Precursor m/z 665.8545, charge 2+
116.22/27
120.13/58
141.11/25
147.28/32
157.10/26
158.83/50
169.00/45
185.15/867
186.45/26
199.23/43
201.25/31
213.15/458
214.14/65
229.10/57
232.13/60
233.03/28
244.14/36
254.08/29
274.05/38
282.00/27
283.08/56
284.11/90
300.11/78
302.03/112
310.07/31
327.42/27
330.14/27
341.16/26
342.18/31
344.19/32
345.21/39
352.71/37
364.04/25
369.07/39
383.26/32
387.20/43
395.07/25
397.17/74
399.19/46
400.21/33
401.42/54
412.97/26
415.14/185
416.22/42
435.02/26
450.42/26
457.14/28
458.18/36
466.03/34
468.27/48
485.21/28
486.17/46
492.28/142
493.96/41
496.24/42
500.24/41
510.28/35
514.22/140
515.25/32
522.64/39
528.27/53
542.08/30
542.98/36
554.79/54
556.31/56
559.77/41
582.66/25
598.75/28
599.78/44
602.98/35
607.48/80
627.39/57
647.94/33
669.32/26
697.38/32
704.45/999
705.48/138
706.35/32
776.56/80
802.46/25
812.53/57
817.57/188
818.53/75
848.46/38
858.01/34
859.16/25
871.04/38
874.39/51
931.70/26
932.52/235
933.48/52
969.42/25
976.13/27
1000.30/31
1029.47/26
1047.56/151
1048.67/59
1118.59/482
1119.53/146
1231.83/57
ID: VLADDLPDFLGR
Confidence: secure, 99%
Modified residues: none
Chemical formula: C60H95N15O19
Mass error: +1.2 ppm
Explained intensity: 59%
Bond coverage: 8 of 11
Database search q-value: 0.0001
Observed mass: 1329.694 Da
Residues whose order the peaks leave open: V1-L2, P7-D8, G11-R12
What each peak is: 704.45 (y6), 185.15 (a2), 1118.59 (y10), 213.15 (b2), 932.52 (y8), 817.57 (y7), 1047.56 (y9), 1119.53 (y10 13C), 492.28 (y4), 514.22 (b5), 705.48 (y6 13C), 284.11 (b3), 818.53 (y7 13C), 232.13 (y2), 1048.67 (y9 13C), 120.13 (immonium F), 627.39 (b6), 933.48 (y8 13C), 399.19 (b4), 496.24 (b5-H2O), 345.21 (y3), 515.25 (b5 13C), 157.10 (y1-H2O)

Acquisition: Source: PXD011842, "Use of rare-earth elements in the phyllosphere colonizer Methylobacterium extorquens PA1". The biological source of the sample is Methylorubrum extorquens PA1. Conditions of this sample: strain: PA1; material: bacterial cells. Digestion enzyme: trypsin. For these measurements the instrument was Orbitrap Fusion and fragmentation was done by HCD. The fragment scans are low resolution (about ±0.5 m/z).